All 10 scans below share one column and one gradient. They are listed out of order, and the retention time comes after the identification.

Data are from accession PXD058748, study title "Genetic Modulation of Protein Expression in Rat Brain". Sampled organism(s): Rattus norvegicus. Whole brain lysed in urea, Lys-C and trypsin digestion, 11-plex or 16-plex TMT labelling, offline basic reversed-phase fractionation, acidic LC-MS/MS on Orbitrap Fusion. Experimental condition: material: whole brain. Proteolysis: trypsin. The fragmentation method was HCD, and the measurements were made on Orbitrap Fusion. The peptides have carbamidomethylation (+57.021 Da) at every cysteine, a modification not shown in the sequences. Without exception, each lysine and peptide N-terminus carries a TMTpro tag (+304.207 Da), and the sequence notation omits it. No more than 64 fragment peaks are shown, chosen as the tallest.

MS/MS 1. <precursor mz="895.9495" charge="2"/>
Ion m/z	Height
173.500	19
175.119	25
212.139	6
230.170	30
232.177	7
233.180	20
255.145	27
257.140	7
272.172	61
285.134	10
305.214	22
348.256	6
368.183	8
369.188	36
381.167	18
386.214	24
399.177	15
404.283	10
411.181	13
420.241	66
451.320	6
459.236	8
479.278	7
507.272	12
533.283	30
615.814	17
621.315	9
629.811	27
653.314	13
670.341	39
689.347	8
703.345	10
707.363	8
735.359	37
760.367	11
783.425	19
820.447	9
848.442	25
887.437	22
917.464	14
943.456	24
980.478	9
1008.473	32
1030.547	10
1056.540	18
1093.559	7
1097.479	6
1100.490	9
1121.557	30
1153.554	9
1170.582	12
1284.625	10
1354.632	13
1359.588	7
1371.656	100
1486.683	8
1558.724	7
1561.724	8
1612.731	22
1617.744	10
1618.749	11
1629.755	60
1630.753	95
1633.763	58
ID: DSNNLCLHFNPR, 99%
Assignments: y1 at 175.119, y2 at 272.172, y3 at 386.214, y4 at 533.283, y5 at 670.341, y6 at 783.425, y7 at 943.456, y8 at 1056.540, y9 at 1170.582, y10 at 1284.625, y11 at 1371.656, b1 at 420.241, b2 at 507.272, b3 at 621.315, b4 at 735.359, b5 at 848.442, b6 at 1008.473, b7 at 1121.557, b8^2+ at 629.811, b9^2+ at 703.345, b10^2+ at 760.367, y2-NH3 at 255.145, y3-NH3 at 369.188, y5-NH3 at 653.314, y9-NH3 at 1153.554, y11-NH3 at 1354.632, a2 at 479.278, a4 at 707.363, a5 at 820.447, a6 at 980.478, a7 at 1093.559, parent-NH3^2+ at 887.437, int HF-CO at 257.140, int HF at 285.134, int HFN at 399.177, int CLH at 411.181, tag ion at 305.214
Eluted at 42.4 min

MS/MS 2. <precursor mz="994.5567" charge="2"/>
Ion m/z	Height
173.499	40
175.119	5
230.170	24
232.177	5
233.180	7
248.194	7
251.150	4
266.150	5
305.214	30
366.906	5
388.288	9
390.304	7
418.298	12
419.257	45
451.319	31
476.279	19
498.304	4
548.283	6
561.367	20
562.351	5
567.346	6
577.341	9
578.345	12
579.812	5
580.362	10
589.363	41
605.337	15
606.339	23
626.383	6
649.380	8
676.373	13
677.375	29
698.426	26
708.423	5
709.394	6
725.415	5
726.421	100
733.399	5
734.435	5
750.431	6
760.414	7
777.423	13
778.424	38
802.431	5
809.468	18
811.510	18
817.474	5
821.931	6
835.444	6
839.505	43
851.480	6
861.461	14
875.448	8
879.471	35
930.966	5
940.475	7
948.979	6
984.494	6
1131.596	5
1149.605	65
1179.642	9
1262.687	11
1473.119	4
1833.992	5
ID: NGLHLPQDTQEK, 99%
Assignments: y1 at 451.319, y2 at 580.362, y3 at 708.423, y4 at 809.468, y7 at 1149.605, y8 at 1262.687, b1 at 419.257, b2 at 476.279, b3 at 589.363, b4 at 726.421, b5 at 839.505, b8 at 1179.642, y2-H2O at 562.351, y7-H2O at 1131.596, b4-NH3 at 709.394, a3 at 561.367, a4 at 698.426, a5 at 811.510, int LH at 251.150, tag ion at 305.214
Eluted at 38.8 min

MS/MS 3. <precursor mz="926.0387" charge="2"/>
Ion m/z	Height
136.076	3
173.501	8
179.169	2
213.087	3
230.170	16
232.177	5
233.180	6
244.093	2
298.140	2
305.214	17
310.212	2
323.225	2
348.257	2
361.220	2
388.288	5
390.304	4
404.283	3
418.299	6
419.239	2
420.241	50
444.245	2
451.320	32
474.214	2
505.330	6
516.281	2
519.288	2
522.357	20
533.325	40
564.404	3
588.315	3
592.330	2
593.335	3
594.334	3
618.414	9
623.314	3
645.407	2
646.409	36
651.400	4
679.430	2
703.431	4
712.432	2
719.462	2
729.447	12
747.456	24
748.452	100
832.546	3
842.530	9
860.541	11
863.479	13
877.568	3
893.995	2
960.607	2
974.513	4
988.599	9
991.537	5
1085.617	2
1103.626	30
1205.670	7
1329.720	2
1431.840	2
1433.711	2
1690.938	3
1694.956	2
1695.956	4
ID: DLITLQDPEAK, 99%
Assignments: y1 at 451.320, y2 at 522.357, y3 at 651.400, y4 at 748.452, y5 at 863.479, y6 at 991.537, y8 at 1205.670, y10 at 1431.840, b1 at 420.241, b2 at 533.325, b3 at 646.409, b4 at 747.456, b5 at 860.541, b6 at 988.599, b7 at 1103.626, b9 at 1329.720, y6-NH3 at 974.513, y8-H2O^2+ at 594.334, b4-H2O at 729.447, b5-H2O at 842.530, b7-H2O at 1085.617, a2 at 505.330, a3 at 618.414, a4 at 719.462, a5 at 832.546, a6 at 960.607, int DP at 213.087, int QD at 244.093, int PEA at 298.140, tag ion at 305.214
Eluted at 69.6 min

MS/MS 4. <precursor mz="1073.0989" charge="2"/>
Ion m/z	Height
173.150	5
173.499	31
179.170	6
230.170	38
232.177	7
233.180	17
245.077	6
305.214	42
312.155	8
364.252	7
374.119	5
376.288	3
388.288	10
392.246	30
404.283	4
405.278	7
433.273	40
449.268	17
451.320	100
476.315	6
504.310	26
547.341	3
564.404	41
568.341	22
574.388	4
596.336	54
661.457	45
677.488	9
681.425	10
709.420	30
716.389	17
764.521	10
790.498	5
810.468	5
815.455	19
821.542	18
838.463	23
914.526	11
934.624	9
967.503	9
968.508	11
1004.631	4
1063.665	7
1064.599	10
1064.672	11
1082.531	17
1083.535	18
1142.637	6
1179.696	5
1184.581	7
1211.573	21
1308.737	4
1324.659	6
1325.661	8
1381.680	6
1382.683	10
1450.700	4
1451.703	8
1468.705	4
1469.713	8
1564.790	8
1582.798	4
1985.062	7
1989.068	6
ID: SGFIEEDELGSILK, 99%
Assignments: y1 at 451.320, y2 at 564.404, y3 at 677.488, y4 at 764.521, y5 at 821.542, y6 at 934.624, y7 at 1063.665, b1 at 392.246, b2 at 449.268, b3 at 596.336, b4 at 709.420, b5 at 838.463, b6 at 967.503, b7 at 1082.531, b8 at 1211.573, b9 at 1324.659, b10 at 1381.680, b11 at 1468.705, b11-H2O at 1450.700, a1 at 364.252, a3 at 568.341, a4 at 681.425, a5 at 810.468, int ED at 245.077, int EED at 374.119, tag ion at 305.214, b7 isotope at 1083.535, b9 isotope at 1325.661, b10 isotope at 1382.683
Looks chimeric with: QAPDVVLDTLEPLK (2+, m/z 1073.63): b2 at 504.310, y3 at 661.457, b4 at 716.389, y4 at 790.498, b5 at 815.455, b6 at 914.526, y6 at 1004.631, b8 at 1142.637
Eluted at 92.8 min

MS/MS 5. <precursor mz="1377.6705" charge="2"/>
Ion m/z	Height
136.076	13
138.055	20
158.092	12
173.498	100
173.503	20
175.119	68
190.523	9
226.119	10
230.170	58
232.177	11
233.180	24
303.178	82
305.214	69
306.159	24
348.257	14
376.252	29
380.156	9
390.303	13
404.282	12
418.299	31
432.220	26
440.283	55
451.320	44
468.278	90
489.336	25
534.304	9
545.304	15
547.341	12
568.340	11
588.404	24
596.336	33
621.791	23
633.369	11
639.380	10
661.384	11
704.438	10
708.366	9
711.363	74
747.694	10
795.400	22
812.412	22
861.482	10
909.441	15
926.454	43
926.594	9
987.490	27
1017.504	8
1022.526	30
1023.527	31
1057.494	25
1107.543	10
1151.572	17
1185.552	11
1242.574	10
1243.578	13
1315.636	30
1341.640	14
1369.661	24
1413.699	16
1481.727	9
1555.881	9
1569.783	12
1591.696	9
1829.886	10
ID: YQDTNMQGVVYELNSYIEQR, 99%
Assignments: y1 at 175.119, y2 at 303.178, y3 at 432.220, y4 at 545.304, y5 at 708.366, y6 at 795.400, y7 at 909.441, y8 at 1022.526, y9 at 1151.572, y11 at 1413.699, y13 at 1569.783, b1 at 468.278, b2 at 596.336, b3 at 711.363, b4 at 812.412, b5 at 926.454, b6 at 1057.494, b7 at 1185.552, b8 at 1242.574, b9 at 1341.640, y1-NH3 at 158.092, a1 at 440.283, a2 at 568.340, Y immonium at 136.076, tag ion at 305.214, y8 isotope at 1023.527, b8 isotope at 1243.578
Eluted at 95.2 min

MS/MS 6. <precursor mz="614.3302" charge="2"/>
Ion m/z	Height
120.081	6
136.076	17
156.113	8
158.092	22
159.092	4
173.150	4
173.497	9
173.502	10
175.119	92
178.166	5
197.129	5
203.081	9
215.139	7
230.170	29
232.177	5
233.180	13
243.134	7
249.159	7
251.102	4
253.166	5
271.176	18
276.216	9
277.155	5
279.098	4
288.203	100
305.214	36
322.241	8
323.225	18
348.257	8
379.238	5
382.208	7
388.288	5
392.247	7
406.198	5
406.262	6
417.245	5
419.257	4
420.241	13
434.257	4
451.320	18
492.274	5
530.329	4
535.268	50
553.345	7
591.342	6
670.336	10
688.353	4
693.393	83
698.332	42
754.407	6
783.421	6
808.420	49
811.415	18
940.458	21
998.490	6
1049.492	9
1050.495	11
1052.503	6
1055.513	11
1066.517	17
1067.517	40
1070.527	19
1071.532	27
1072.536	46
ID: DDYIELR, 99%
Assignments: y1 at 175.119, y2 at 288.203, y3 at 417.245, y4 at 530.329, y5 at 693.393, y6 at 808.420, b1 at 420.241, b2 at 535.268, b3 at 698.332, b4 at 811.415, b5 at 940.458, y1-NH3 at 158.092, y2-NH3 at 271.176, a1 at 392.247, a3 at 670.336, a4 at 783.421, int IE-CO at 215.139, int IE at 243.134, int YI-CO at 249.159, int DY-CO at 251.102, int YI at 277.155, int DY at 279.098, int YIE at 406.198, Y immonium at 136.076, tag ion at 305.214
Eluted at 43.1 min

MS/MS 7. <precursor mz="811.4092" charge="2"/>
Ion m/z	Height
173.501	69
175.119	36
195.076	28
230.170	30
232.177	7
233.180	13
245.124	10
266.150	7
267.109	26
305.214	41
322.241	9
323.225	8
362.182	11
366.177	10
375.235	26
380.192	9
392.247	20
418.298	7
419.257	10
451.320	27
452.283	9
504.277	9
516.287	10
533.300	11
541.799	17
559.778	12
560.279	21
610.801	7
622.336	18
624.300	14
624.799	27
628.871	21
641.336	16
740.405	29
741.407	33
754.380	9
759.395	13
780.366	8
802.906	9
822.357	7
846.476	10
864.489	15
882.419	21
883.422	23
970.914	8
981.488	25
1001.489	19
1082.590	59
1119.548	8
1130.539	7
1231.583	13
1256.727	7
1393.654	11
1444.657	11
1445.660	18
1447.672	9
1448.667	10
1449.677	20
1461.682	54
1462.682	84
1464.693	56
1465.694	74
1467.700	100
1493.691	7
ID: STEMEVHELSR, 99%
Assignments: y1 at 175.119, y3 at 375.235, y4 at 504.277, y5 at 641.336, y6 at 740.405, b1 at 392.247, b3 at 622.336, b5 at 882.419, b6 at 981.488, b7^2+ at 559.778, b8^2+ at 624.300, y2-NH3 at 245.124, parent-NH3^2+ at 802.906, tag ion at 305.214, b5 isotope at 883.422
Eluted at 25.0 min

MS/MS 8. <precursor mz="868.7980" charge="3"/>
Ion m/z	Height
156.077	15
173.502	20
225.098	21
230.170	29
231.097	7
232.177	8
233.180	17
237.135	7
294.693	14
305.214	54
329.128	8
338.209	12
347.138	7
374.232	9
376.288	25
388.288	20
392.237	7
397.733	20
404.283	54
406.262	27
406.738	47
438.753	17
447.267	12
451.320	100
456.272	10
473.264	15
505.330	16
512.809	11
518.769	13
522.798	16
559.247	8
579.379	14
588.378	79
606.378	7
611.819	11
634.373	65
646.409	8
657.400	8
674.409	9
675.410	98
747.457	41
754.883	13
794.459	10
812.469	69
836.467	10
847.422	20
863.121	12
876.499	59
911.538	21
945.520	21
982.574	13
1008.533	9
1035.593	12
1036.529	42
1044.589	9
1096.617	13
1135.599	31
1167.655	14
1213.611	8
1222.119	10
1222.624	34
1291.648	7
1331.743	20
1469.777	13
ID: VTELECVSSQANAVHSHK, 99%
Assignments: y1 at 451.320, y2 at 588.378, y2^2+ at 294.693, y3 at 675.410, y3^2+ at 338.209, y4 at 812.469, y4^2+ at 406.738, y5 at 911.538, y5^2+ at 456.272, y6 at 982.574, y7 at 1096.617, y8 at 1167.655, y11 at 1469.777, b1 at 404.283, b2 at 505.330, b3 at 634.373, b4 at 747.457, b5 at 876.499, b6 at 1036.529, b7 at 1135.599, b8 at 1222.624, y3-H2O at 657.400, y4-H2O at 794.459, y4-H2O^2+ at 397.733, y5-H2O^2+ at 447.267, b9-H2O at 1291.648, a1 at 376.288, a3 at 606.378, a6 at 1008.533, parent-NH3^3+ at 863.121, int HS at 225.098, int TE at 231.097, int VH at 237.135, int CVS-H2O at 329.128, int CVS at 347.138, tag ion at 305.214
Eluted at 51.0 min

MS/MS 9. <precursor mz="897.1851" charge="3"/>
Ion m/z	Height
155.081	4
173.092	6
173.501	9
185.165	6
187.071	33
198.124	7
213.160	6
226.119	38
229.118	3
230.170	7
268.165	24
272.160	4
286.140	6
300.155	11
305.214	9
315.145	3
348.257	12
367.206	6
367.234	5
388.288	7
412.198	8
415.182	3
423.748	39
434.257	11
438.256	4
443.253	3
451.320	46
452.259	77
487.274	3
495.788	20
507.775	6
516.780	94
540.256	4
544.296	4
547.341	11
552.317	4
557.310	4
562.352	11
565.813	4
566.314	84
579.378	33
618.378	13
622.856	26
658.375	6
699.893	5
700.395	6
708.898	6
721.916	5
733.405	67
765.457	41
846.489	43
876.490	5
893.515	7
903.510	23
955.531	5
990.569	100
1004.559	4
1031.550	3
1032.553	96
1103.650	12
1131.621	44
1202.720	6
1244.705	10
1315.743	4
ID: EIADLGEVLATAVIPQWQK, 99%
Assignments: y1 at 451.320, y2 at 579.378, y3 at 765.457, y4 at 893.515, y5 at 990.569, y5^2+ at 495.788, y6 at 1103.650, y7 at 1202.720, b1 at 434.257, b2 at 547.341, b3 at 618.378, b4 at 733.405, b5 at 846.489, b6 at 903.510, b7 at 1032.553, b8 at 1131.621, b9 at 1244.705, b10 at 1315.743, y2-NH3 at 562.352, y4-NH3 at 876.490, y5-NH3^2+ at 487.274, a7 at 1004.559, int AT-H2O at 155.081, int AT at 173.092, int VL-CO at 185.165, int AD at 187.071, int PQ-CO at 198.124, int VL at 213.160, int PQ at 226.119, int DL at 229.118, int TAV at 272.160, int DLG at 286.140, int IAD at 300.155, int QW at 315.145, int PQW at 412.198, int DLGE at 415.182, int PQWQ at 540.256, tag ion at 305.214
Eluted at 102.1 min

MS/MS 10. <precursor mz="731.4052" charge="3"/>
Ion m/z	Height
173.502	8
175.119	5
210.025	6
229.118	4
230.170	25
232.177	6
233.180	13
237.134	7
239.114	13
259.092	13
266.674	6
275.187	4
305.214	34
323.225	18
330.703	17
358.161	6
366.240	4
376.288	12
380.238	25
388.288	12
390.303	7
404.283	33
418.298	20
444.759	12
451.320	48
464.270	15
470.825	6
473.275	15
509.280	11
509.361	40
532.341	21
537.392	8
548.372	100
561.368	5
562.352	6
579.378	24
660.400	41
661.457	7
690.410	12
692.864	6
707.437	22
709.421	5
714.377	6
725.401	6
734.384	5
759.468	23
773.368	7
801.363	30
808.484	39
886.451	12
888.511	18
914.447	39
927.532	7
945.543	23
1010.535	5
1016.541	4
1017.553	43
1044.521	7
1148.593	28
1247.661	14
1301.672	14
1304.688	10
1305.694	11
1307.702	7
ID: VQQVEEMVHTQQK, 99%
Assignments: y1 at 451.320, y2 at 579.378, y3 at 707.437, y4 at 808.484, y5 at 945.543, y5^2+ at 473.275, y8 at 1304.688, b1 at 404.283, b2 at 532.341, b3 at 660.400, b4 at 759.468, b5 at 888.511, b6 at 1017.553, b7 at 1148.593, b8 at 1247.661, b9^2+ at 692.864, y2-H2O at 561.368, y2-NH3 at 562.352, y3-NH3 at 690.410, y5-H2O at 927.532, y5-H2O^2+ at 464.270, y12-NH3^2+ at 886.451, b10-H2O^2+ at 734.384, a1 at 376.288, parent-H2O^3+ at 725.401, int VE at 229.118, int VH at 237.134, int HT at 239.114, int EE at 259.092, int VEE at 358.161, tag ion at 305.214, y8 isotope at 1305.694
Eluted at 59.5 min